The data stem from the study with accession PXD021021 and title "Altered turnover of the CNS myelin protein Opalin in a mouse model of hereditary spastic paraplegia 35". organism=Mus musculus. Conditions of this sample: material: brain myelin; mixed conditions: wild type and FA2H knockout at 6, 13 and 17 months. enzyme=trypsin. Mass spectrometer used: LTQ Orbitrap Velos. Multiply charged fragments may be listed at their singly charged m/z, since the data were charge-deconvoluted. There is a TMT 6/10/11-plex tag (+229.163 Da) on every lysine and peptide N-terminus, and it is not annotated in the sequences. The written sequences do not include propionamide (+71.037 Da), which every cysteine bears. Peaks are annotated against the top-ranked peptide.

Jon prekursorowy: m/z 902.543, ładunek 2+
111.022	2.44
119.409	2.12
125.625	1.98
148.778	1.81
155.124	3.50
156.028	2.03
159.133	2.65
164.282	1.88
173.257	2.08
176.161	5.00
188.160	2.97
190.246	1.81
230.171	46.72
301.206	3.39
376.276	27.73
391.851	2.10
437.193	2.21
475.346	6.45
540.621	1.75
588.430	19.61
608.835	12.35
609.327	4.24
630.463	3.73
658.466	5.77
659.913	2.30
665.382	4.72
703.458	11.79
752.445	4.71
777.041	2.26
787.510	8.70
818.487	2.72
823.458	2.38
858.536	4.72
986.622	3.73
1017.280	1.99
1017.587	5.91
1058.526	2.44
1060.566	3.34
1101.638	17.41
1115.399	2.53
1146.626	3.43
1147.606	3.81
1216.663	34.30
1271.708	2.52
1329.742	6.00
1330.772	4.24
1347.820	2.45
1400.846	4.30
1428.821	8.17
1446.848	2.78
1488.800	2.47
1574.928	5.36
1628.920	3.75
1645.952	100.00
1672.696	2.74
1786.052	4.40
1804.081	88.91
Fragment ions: 230.171 -> tag ion | 301.206 -> b1+ | 376.276 -> y1+ | 475.346 -> y2+ | 588.430 -> y3+ | 608.835 -> b7++ | 658.466 -> b2+ | 665.382 -> b8++ | 703.458 -> y4+ | 752.445 -> y9++ | 787.510 -> b3+ | 818.487 -> y5+ | 858.536 -> b4+ | 986.622 -> b5+ | 1017.587 -> y7+ | 1101.638 -> b6+ | 1146.626 -> y8+ | 1216.663 -> b7+ | 1329.742 -> b8+ | 1428.821 -> b9+ | 1804.081 -> p+
Proposed peptides:
  AKEAQDDLVK: high, 99%
Mods: only the fixed ones
Chemical formula: C71[13C]12H141N16[15N]3O24
Monoisotopic mass: 1803.0710 Da
Bonds covered: 9 of 9
Taxon: Mus musculus
Neutral mass: 1803.071 Da
Order not fixed by the main ion series: none